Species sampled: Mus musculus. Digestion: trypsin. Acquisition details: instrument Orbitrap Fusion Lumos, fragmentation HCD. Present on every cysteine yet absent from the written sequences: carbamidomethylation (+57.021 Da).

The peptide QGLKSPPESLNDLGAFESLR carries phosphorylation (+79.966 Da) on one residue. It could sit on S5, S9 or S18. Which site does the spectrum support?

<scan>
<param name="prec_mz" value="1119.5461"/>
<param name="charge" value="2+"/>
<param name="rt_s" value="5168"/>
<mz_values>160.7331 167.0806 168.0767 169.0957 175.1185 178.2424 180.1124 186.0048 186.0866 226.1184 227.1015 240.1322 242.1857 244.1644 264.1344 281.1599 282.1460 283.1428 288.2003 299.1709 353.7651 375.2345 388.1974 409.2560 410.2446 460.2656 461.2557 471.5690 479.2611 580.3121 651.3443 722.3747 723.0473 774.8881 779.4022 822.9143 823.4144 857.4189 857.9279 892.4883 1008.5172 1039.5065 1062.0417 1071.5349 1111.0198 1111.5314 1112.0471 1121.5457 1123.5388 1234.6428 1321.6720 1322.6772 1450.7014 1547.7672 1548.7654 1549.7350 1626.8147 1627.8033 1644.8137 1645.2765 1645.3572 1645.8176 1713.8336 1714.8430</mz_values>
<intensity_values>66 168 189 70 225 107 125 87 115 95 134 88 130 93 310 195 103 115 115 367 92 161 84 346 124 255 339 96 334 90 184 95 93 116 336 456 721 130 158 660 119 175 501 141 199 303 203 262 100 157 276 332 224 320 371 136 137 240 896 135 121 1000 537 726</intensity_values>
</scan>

Ion(s) y15++ at 822.9143, y14 at 1547.7672 and y15 at 1644.8137: match for S5, no match for S9. Agreement with y15++ at 822.9143, y8 at 892.4883 and y15 at 1644.8137 is found for S5 but not for S18. The modification sits at S5, so the peptide is QGLKS[Phospho]PPESLNDLGAFESLR.

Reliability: 99%
Ion assignments:
- 168.0767: b2-H2O
- 175.1185: y1
- 186.0866: b2
- 227.1015: internal PE
- 242.1857: internal LK
- 281.1599: b3-H2O
- 282.1460: b3-NH3
- 288.2003: y2
- 299.1709: b3
- 375.2345: y3
- 409.2560: b4-H2O
- 651.3443: y5
- 722.3747: y6
- 779.4022: y7
- 822.9143: y15++
- 823.4144: y15++ 13C
- 857.4189: y16-H3PO4++
- 857.9279: y16-H3PO4++ 13C
- 892.4883: y8
- 1111.0198: precursor-NH3++
- 1121.5457: y10
- 1234.6428: y11
- 1321.6720: y12
- 1322.6772: y12 13C
- 1450.7014: y13
- 1547.7672: y14
- 1548.7654: y14 13C
- 1626.8147: y15-H2O
- 1627.8033: y15-NH3
- 1644.8137: y15
- 1645.8176: y15 13C
- 1713.8336: y16-H3PO4
- 1714.8430: y16-H3PO4 13C